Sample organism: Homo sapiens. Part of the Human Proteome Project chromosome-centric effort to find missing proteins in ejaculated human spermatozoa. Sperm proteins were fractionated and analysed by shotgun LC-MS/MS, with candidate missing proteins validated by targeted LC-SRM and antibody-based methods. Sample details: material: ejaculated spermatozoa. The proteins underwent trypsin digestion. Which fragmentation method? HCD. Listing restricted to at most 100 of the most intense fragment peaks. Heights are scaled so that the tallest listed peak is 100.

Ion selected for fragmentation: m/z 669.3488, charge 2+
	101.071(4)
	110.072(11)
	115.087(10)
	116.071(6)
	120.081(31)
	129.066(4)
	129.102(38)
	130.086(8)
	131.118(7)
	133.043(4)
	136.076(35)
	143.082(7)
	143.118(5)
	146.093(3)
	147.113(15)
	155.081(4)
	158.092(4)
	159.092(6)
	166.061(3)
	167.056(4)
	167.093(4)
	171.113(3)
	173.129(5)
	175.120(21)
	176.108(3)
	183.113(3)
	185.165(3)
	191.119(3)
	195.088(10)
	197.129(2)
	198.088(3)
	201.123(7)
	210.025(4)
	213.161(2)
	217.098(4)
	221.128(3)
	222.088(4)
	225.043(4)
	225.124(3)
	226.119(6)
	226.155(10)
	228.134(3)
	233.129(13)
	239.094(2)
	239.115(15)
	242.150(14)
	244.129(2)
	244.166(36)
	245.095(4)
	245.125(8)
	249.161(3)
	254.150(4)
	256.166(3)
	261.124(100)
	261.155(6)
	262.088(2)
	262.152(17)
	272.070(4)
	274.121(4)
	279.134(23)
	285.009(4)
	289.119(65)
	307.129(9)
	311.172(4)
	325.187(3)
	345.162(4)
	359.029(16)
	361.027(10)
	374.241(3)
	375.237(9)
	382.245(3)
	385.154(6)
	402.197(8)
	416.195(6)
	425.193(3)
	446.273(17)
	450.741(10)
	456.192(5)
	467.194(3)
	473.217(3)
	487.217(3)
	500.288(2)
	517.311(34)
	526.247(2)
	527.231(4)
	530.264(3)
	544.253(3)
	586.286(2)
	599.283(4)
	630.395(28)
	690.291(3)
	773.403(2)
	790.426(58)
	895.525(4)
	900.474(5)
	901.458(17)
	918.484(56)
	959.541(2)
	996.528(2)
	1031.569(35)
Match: (ac)-TYIQC(cam)IAAISR
Assignment confidence: high, 99%
Alternative assignments: none close
Modified residues: acetylation on the N-terminus and carbamidomethylation on C5; Molecular formula: C58H96N16O18S; Calculated monoisotopic mass: 1336.6809 Da; Error: +1.6 ppm; Explained intensity: 52%; Protein match: Cullin-associated NEDD8-dissociated protein 1 (CAND1, Q86VP6); Protein positions: 233-243; Organism: Homo sapiens; Precursor neutral mass: 1336.683 Da
Peak identities: 175.120 is y1 | 262.152 is y2 | 375.237 is y3 | 446.273 is y4 | 517.311 is y5 | 630.395 is y6 | 790.426 is y7 | 918.484 is y8 | 1031.569 is y9 | 307.129 is b2 | 158.092 is y1-NH3 | 245.125 is y2-NH3 | 500.288 is y5-NH3 | 773.403 is y7-NH3 | 900.474 is y8-H2O | 901.458 is y8-NH3 | 450.741 is y8-H2O 2+ | 289.119 is b2-H2O | 530.264 is b4-H2O | 690.291 is b5-H2O | 116.071 is a1 | 279.134 is a2 | 115.087 is int(AA-CO) | 143.082 is int(AA) | 173.129 is int(IS-CO) | 183.113 is int(IS-H2O) | 201.123 is int(IS) | 242.150 is int(IQ) | 256.166 is int(IAA) | 274.121 is int(C(cam)I) | 345.162 is int(C(cam)IA) | 416.195 is int(C(cam)IAA) | 473.217 is int(QC(cam)IA) | 101.071 is Q immonium | 133.043 is C(cam) immonium | 136.076 is Y immonium